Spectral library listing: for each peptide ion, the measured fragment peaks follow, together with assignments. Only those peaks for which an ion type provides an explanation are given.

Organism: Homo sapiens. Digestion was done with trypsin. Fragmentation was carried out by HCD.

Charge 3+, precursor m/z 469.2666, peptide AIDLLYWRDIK
129.103 10 y1-H2O
130.086 10 y1-NH3
136.076 5 imm(Y)
147.113 24 y1
157.134 100 a2
185.128 21 b2
199.182 5 internal LL-CO
201.123 47 internal ID-CO
227.175 2 internal LL
229.118 38 internal ID
260.197 26 y2
300.157 5 b3
342.203 13 internal IDL
440.737 9 y6²⁺
497.278 19 y7²⁺
531.325 10 y4
553.823 15 y8²⁺
611.335 46 y9²⁺
717.408 26 y5
880.469 51 y6
993.552 27 y7
Match confidence: 99%

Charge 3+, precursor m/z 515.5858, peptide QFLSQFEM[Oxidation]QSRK
101.071 33 a1
102.055 23 imm(E)
120.081 97 imm(F)
129.102 35 y1-H2O
130.086 26 y1-NH3
147.113 47 y1
183.113 16 internal LS-H2O
201.124 14 internal LS
216.098 24 internal SQ
248.139 33 a2
259.108 14 b2-NH3
333.173 14 y5²⁺
390.249 15 y3
397.699 13 y6²⁺
471.228 29 y7²⁺
509.580 45 precursor-H2O³⁺
518.304 23 y4
526.257 12 y8-H2O²⁺
535.266 19 y8²⁺
546.776 29 y9-CH4SO²⁺
569.778 17 y9-H2O²⁺
578.774 100 y9²⁺
586.299 27 b5-H2O
635.318 36 y10²⁺
665.341 27 y5
794.380 24 y6
941.447 32 y7
Match confidence: 99%

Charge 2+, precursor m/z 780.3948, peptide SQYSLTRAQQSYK
129.102 12 y1-H2O
130.086 11 y1-NH3
136.076 26 imm(Y)
147.113 32 y1
188.102 4 a2
199.070 8 b2-NH3
216.098 100 b2
310.177 22 y2
379.162 19 b3
397.208 23 y3
525.276 10 y4
582.297 6 b10²⁺
591.320 10 y10²⁺
616.813 11 b11-H2O²⁺
625.817 7 b11²⁺
672.849 21 y11²⁺
680.335 5 b6
771.385 25 precursor-H2O²⁺
771.883 46 precursor-NH3²⁺
964.496 7 y8-NH3
1035.518 24 b9
1163.584 25 b10
1181.624 27 y10
1250.626 29 b11
1344.687 33 y11
Match confidence: 99%

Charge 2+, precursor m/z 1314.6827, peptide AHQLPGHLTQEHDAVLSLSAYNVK
110.072 76 imm(H)
136.076 12 imm(Y)
181.108 8 a2
191.093 13 b2-H2O
209.103 94 b2
278.112 10 internal YN
292.141 8 internal PGH
319.153 7 b3-H2O
320.135 13 b3-NH3
337.163 100 b3
343.198 6 y3-NH3
360.223 14 y3
405.224 11 internal LPGH
450.245 54 b4
506.258 9 y4-NH3
523.292 25 y4
594.329 24 y5
681.351 45 y6
741.382 9 b7
854.462 14 b8
881.488 25 y8
994.562 14 y9
1164.674 47 y11
1306.172 24 precursor-NH3²⁺
1464.705 26 b13
1747.862 12 b16
Match confidence: 99%